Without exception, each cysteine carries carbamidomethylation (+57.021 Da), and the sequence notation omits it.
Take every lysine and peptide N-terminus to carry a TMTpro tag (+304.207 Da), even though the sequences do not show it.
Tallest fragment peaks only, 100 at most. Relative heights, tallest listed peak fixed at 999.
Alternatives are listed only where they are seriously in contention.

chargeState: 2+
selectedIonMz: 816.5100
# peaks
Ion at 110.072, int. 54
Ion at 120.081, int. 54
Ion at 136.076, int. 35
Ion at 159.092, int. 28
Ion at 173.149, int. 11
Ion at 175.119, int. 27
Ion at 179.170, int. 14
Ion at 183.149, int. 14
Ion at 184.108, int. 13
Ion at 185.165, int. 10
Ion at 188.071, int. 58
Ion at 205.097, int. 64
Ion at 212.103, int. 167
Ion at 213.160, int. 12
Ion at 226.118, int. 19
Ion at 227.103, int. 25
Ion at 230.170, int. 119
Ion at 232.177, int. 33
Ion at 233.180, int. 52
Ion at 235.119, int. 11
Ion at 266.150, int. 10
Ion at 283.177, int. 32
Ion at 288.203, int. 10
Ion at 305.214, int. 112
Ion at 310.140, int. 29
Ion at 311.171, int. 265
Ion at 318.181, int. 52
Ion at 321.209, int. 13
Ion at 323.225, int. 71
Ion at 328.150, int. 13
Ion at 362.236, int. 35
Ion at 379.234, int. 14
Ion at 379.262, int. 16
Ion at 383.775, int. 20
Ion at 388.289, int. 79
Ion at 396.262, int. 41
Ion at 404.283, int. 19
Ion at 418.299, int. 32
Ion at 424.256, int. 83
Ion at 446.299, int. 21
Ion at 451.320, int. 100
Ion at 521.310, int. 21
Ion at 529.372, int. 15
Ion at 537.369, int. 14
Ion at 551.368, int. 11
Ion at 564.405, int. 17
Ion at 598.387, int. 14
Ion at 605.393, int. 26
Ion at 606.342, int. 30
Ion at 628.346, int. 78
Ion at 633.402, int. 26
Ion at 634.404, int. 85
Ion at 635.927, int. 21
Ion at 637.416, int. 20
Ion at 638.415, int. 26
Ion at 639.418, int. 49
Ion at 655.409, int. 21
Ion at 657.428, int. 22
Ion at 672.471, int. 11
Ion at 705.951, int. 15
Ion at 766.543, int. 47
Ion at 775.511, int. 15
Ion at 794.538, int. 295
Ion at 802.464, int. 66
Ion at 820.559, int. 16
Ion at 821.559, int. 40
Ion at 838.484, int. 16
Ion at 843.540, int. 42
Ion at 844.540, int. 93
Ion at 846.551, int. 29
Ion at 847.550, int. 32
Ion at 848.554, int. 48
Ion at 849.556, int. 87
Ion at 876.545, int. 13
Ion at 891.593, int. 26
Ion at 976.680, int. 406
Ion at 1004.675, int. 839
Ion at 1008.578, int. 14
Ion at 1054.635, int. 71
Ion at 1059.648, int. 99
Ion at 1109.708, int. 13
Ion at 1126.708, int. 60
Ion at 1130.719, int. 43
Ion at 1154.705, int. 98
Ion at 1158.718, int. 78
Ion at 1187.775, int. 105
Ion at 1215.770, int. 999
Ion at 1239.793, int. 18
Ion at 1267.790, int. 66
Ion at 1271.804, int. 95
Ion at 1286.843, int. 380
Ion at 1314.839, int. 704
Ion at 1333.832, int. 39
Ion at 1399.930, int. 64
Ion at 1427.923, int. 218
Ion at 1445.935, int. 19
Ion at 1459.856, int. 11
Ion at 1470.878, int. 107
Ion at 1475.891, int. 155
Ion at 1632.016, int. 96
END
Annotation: [(205.097, "y1"), (318.181, "y2"), (628.346, "y5"), (838.484, "y7"), (362.236, "b1"), (794.538, "b2"), (891.593, "b3"), (1004.675, "b4"), (551.368, "b5++"), (1215.770, "b6"), (1314.839, "b7"), (1427.923, "b8"), (705.951, "b8-NH3++"), (766.543, "a2"), (976.680, "a4"), (1187.775, "a6"), (1286.843, "a7"), (1399.930, "a8"), (1632.016, "precursor"), (184.108, "int PN-CO"), (185.165, "int VL-CO"), (212.103, "int PN"), (213.160, "int VL"), (311.171, "int PNV"), (424.256, "int IPNV"), (521.310, "int PIPNV"), (159.092, "immonium W"), (305.214, "tag ion")]
Likeliest peptide: GKPIPNVLW (confidence 0.99)
Formula: C66[13C]14H128N14[15N]4O17
Precursor mass error: -0.1 ppm
Matched intensity: 64%
Backbone bonds with an ion: 8 of 8
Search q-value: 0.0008
From protein: Titin (TTN, A0A9F5I8Y1)
Specificity: one end was not made by the enzyme
Order taken from the database: none

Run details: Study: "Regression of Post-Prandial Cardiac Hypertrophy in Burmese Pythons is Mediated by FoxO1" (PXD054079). Organism of origin: Python bivittatus. Recorded for this sample: material: heart ventricle tissue; mixed: pooled feeding timepoints (TMT multiplex). The protease used was trypsin. Note that the instrument was Q Exactive HF-X. Processing: isotope clusters collapsed and converted to charge 1; other peaks left as measured.